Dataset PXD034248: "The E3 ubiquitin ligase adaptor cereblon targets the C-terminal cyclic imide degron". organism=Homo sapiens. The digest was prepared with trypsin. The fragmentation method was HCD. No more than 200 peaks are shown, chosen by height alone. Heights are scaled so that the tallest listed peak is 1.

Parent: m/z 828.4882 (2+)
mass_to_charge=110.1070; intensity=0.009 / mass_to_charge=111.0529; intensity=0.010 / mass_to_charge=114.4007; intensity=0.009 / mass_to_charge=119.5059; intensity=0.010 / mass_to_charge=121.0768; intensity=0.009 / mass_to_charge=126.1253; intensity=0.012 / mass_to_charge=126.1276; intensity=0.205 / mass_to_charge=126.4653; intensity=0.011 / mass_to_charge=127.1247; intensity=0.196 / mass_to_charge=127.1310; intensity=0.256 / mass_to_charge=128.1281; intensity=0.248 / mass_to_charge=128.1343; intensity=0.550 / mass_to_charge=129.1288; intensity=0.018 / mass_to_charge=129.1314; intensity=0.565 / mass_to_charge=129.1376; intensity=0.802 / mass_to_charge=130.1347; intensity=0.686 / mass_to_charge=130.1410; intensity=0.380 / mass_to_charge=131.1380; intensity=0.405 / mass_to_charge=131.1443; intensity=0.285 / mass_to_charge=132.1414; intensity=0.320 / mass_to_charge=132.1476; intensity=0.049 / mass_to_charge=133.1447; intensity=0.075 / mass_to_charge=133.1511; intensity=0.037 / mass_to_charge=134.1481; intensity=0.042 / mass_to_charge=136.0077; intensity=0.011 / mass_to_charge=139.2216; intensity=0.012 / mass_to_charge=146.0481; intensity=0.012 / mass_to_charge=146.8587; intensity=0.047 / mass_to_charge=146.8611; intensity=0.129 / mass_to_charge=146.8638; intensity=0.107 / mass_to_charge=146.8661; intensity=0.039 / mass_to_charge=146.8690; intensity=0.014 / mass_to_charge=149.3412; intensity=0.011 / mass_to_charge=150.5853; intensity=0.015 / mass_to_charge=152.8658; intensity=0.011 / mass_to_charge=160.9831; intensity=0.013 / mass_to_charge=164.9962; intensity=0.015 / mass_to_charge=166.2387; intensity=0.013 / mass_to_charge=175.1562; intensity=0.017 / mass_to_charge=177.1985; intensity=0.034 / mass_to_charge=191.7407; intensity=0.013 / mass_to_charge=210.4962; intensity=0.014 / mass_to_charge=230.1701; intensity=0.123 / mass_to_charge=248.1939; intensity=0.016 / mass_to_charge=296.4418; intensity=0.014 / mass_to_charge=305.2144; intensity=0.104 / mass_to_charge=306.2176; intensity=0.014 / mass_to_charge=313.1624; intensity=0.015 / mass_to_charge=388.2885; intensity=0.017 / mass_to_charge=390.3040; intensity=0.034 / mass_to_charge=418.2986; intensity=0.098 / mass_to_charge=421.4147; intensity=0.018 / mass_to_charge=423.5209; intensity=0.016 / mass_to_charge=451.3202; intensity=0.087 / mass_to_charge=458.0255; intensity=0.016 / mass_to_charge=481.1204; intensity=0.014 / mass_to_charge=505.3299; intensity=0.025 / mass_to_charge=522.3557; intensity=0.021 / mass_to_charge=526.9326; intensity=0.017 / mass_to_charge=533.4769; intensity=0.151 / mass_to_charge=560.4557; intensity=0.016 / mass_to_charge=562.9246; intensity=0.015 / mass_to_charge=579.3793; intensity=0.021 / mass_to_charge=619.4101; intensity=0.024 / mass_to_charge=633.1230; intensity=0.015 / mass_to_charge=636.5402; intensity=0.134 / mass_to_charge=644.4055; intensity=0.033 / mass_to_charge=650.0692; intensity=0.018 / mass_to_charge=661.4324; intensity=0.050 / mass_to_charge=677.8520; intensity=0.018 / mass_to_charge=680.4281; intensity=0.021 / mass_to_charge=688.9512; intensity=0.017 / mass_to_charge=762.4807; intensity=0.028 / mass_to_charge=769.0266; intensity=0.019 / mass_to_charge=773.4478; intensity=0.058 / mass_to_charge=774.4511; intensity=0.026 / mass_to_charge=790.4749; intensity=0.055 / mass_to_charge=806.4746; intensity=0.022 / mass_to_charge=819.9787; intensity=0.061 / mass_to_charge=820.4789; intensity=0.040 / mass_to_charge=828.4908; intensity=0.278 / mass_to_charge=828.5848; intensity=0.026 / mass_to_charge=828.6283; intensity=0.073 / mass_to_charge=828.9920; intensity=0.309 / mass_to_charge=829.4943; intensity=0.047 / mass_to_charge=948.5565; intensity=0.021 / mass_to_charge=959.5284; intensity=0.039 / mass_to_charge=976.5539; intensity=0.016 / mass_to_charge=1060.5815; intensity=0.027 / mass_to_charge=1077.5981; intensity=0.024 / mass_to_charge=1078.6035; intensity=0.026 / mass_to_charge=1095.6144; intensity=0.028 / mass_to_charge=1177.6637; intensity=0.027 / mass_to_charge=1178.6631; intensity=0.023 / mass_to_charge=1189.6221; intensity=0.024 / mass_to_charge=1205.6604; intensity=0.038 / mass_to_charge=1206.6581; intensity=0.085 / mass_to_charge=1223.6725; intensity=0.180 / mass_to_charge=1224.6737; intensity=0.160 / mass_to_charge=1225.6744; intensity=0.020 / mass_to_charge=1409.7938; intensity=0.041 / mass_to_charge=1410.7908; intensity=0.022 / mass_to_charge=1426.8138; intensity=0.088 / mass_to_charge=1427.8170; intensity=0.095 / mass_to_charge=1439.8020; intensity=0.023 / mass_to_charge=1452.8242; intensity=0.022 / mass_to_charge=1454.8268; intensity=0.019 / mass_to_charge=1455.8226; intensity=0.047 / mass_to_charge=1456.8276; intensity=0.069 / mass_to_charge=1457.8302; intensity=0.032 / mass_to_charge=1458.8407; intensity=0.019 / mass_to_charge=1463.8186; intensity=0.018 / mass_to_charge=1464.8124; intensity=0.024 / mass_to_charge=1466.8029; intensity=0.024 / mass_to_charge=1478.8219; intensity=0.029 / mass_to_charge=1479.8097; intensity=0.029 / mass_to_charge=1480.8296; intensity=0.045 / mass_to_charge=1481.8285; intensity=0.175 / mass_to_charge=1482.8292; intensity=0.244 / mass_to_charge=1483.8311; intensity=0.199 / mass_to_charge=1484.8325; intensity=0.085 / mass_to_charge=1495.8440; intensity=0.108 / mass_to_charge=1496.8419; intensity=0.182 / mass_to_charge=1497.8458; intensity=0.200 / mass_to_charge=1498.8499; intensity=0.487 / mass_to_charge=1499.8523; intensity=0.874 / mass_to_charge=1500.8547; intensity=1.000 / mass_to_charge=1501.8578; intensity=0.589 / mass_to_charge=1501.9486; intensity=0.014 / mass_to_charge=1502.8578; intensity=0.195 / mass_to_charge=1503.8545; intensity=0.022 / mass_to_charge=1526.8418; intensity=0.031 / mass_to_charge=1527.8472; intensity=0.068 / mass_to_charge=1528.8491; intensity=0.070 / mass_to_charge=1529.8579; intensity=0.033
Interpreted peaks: 126.1253 tag reporter, 126.1276 tag reporter, 127.1247 tag reporter, 127.1310 tag reporter, 128.1281 tag reporter, 128.1343 tag reporter, 129.1288 tag reporter, 129.1314 tag reporter, 129.1376 tag reporter, 130.1347 tag reporter, 130.1410 tag reporter, 131.1380 tag reporter, 131.1443 tag reporter, 132.1414 tag reporter, 132.1476 tag reporter, 133.1447 tag reporter, 133.1511 tag reporter, 134.1481 tag reporter, 305.2144 whole tag, 306.2176 whole tag iso1, 390.3040 a1, 418.2986 b1, 451.3202 y1, 505.3299 b2, 579.3793 y2, 644.4055 b3-NH3, 661.4324 b3, 680.4281 y3, 762.4807 a4, 773.4478 b4-NH3, 774.4511 b4-NH3 iso1, 790.4749 b4, 819.9787 precursor-NH3²⁺, 820.4789 precursor-NH3²⁺ iso1, 828.4908 precursor²⁺, 828.9920 precursor²⁺ iso1, 829.4943 precursor²⁺ iso2, 948.5565 a5, 959.5284 b5-NH3, 976.5539 b5, 1060.5815 b6-NH3, 1077.5981 b6, 1078.6035 b6 iso1, 1177.6637 a7, 1178.6631 a7 iso1, 1205.6604 b7
Best hit: (+304.21)-ISREWTQK(+304.21) - 90%
Formula: C62[13C]14H124N16[15N]4O20
Mass error: -2.0 ppm
Matched intensity: 49%
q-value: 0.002
Source protein: Ubiquitin-conjugating enzyme E2 D3 (UBE2D3, P61077)
Protein positions: 137-144
Species: Homo sapiens